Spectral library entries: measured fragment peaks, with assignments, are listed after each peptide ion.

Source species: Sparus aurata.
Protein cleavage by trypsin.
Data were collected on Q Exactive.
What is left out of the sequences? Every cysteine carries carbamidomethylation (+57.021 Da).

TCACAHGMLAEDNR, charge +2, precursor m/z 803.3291
119.082	20	?
129.102	20	?
136.444	17	?
169.550	16	?
175.119	19	y1
196.555	16	?
289.162	72	y2
332.233	19	?
333.122	20	b3
404.189	25	y3
533.233	18	y4
672.791	20	y12^2
717.351	24	y6
738.344	27	?
739.351	42	?
905.417	100	y8
960.416	20	?
1042.472	91	y9
1113.505	34	y10
1270.888	24	?
1275.056	19	?
1659.592	22	?
Estimated probability: 0.99